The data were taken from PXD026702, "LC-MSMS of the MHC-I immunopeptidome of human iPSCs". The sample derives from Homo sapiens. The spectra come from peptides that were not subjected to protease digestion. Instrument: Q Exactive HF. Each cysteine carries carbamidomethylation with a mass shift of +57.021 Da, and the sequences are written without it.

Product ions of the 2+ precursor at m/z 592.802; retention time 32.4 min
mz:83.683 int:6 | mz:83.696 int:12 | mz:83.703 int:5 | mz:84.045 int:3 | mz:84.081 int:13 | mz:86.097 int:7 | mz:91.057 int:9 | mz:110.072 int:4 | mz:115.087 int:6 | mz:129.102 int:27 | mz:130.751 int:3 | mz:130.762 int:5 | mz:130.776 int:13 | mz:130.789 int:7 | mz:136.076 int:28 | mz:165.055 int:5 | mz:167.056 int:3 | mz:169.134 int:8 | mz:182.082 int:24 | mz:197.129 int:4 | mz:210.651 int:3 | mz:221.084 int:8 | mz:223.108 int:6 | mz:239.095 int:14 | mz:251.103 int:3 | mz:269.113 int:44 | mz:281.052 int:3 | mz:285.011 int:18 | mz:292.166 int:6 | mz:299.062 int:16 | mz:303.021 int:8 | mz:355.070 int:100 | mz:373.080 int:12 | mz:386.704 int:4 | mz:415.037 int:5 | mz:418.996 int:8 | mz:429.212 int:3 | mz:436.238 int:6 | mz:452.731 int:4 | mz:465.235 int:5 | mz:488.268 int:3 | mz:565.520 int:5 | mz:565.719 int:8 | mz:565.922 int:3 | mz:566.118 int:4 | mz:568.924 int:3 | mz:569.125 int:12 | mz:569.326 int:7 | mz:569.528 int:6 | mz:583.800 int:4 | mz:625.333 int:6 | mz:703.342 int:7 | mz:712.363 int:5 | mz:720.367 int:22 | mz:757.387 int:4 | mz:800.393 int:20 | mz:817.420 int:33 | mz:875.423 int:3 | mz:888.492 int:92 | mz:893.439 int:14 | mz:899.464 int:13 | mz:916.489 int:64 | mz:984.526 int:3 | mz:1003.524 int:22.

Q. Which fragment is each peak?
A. 182.08 y1+, 269.11 y2+, 465.24 y4+, 893.44 y8+, 292.17 b2+, 720.37 b6+, 817.42 b7+, 916.49 b8+, 1003.52 b9+, 251.10 y2-H2O+, 875.42 y8-H2O+, 703.34 b6-NH3+, 800.39 b7-NH3+, 899.46 b8-NH3+, 888.49 a8+, 583.80 precursor-H2O++, 429.21 int KGEN, 84.05 imm. E-H2O, 84.08 imm. K-NH3, 136.08 imm. Y

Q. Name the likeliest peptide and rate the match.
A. YKKGENPVSY (confidence 99%)